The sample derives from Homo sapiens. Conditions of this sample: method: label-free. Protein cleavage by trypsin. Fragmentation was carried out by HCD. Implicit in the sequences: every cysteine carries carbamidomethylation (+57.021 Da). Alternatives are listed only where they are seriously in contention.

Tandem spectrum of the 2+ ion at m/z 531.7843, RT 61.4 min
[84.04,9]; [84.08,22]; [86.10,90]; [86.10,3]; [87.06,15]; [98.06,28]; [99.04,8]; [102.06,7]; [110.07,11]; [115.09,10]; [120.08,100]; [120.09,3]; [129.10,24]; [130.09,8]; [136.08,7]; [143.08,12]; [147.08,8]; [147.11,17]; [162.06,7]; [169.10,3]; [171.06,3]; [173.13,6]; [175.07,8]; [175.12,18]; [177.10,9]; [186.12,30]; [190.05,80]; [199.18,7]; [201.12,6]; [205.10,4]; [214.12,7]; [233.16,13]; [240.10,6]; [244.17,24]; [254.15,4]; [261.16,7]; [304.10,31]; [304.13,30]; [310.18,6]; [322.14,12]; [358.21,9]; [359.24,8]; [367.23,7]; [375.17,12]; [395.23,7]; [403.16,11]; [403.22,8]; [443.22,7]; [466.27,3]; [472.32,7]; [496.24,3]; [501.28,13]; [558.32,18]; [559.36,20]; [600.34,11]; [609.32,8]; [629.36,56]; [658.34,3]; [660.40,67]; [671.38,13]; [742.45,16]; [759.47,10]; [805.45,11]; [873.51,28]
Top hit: (ac)-M(ox)NVTSIALR
Conf.: 99%
Mods: acetylation on the N-terminus and oxidation on M1
Molecular formula: C44H79N13O15S
Monoisotopic mass: 1061.5539 Da
Protein: RecQ-mediated genome instability protein 1 (RMI1, Q9H9A7)
Protein's organism: Homo sapiens
Precursor neutral mass: 1061.554 Da
Order not fixed by the main ion series: A7-L8
Peaks accounted for: 86.10 = L/I immonium, 87.06 = N immonium, 162.06 = a1, 175.12 = y1, 190.05 = b1, 240.10 = b2-64, 304.10 = b2, 359.24 = y3, 375.17 = a3, 403.16 = b3, 472.32 = y4, 559.36 = y5, 660.40 = y6, 742.45 = y7-17, 759.47 = y7, 873.51 = y8